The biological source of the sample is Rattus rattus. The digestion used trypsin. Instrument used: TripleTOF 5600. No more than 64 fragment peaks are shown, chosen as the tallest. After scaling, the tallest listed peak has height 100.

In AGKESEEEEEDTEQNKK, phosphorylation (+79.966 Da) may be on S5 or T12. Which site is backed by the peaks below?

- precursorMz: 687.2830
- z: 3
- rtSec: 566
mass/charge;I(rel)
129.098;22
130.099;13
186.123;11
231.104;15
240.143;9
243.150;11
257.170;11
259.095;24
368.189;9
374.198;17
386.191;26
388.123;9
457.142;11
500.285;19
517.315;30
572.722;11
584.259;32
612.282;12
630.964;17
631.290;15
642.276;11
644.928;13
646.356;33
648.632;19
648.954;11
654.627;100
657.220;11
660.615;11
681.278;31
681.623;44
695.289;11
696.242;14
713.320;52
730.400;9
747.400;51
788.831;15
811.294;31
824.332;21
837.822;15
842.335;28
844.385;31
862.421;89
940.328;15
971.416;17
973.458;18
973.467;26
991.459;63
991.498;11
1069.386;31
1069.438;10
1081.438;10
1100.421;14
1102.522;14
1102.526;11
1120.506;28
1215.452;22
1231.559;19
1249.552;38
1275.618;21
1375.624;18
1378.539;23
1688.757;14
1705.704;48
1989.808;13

There is a fit between y6+ at 747.400, y7+ at 862.421 and y8+ at 991.459 and S5, and none between y6+ at 747.400, y7+ at 862.421 and y8+ at 991.459 and T12. The peptide is AGKES[Phospho]EEEEEDTEQNKK, with the modification on S5.

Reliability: firm
Assignments: 517.315 is y4+, 646.356 is y5+, 747.400 is y6+, 374.198 is y6++, 862.421 is y7+, 991.459 is y8+, 1120.506 is y9+, 1249.552 is y10+, 837.822 is y13++, 811.294 is b7+, 940.328 is b8+, 1069.386 is b9+, 657.220 is b11++, 500.285 is y4-NH3+, 973.458 is y8-H2O+, 1102.522 is y9-H2O+, 1231.559 is y10-H2O+, 788.831 is y13-H3PO4++, 1705.704 is y14-H3PO4+, 368.189 is b4-H2O+, 584.259 is b6-H3PO4+, 713.320 is b7-H3PO4+, 1100.421 is b10-H3PO4+, 1215.452 is b11-H3PO4+, 654.627 is p-H3PO4+++, 681.278 is p-H2O+++, 186.123 is internal-GK